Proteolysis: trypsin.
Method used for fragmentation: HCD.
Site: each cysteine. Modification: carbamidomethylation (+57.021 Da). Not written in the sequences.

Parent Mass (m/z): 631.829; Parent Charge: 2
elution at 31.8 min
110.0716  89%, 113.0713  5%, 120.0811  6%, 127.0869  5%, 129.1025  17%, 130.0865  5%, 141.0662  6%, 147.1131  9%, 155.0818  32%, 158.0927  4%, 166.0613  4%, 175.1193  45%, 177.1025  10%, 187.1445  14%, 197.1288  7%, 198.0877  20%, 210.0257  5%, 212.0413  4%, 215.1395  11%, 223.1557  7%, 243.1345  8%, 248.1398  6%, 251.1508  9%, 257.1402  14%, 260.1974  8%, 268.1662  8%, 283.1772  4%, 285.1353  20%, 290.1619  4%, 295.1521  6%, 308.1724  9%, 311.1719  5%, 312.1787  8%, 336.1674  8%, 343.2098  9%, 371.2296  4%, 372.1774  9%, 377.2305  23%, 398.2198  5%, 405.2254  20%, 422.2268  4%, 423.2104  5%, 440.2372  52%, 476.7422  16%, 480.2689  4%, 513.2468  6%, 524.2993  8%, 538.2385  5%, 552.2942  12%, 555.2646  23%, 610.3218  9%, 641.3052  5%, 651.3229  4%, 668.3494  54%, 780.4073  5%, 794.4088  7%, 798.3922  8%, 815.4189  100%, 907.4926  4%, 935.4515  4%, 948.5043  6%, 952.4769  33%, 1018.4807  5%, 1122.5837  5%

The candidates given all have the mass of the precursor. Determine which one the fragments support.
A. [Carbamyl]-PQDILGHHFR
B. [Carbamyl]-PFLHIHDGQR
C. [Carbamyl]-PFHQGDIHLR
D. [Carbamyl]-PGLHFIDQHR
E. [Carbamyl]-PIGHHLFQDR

D: [Carbamyl]-PGLHFIDQHR. Matches (b and y ions) = 4 for A, 3 for B, 3 for C, 12 for D and 7 for E.

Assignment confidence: probable, 90%
Annotated peaks:
110.0716 → imm. H
113.0713 → a1
120.0811 → imm. F
141.0662 → b1
158.0927 → y1-NH3
175.1193 → y1
198.0877 → b2
223.1557 → int LH-CO
251.1508 → int LH
257.1402 → int HF-CO
283.1772 → a3
285.1353 → int HF
295.1521 → y2-NH3
308.1724 → int GLH
311.1719 → b3
312.1787 → y2
398.2198 → int LHF
422.2268 → y3-H2O
423.2104 → y3-NH3
440.2372 → y3
476.7422 → y7^2
513.2468 → int HFID
538.2385 → y4-NH3
555.2646 → y4
651.3229 → y5-NH3
668.3494 → y5
798.3922 → y6-NH3
815.4189 → y6
935.4515 → y7-NH3
952.4769 → y7
1122.5837 → y9